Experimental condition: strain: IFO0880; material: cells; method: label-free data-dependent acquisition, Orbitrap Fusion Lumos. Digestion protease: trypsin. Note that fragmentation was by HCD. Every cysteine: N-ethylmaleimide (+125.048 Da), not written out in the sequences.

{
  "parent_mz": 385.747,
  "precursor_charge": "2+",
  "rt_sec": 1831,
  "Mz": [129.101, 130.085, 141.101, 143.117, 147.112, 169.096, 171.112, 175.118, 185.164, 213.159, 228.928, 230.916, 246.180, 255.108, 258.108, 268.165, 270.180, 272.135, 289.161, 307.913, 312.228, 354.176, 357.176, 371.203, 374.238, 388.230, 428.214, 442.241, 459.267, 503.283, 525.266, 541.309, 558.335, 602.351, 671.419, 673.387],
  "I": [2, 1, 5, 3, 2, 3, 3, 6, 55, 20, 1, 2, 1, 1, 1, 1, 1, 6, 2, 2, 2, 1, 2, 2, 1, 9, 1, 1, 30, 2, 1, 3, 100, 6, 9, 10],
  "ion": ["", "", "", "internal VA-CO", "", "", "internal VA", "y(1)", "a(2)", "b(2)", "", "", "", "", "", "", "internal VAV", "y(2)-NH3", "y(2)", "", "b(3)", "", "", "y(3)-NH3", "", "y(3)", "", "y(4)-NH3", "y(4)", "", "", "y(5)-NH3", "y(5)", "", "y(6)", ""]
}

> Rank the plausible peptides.
VIVAVNR (very strong, 99%)

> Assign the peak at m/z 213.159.
mz=213.159; ion=b(2); description=the first 2 residues (VI), charge 1+

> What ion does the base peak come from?
The peak at m/z 558.335 comes from y(5), that is, the last 5 residues (VAVNR), charge 1+.

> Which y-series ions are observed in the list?
y1, y2, y3, y4, y5 and y6.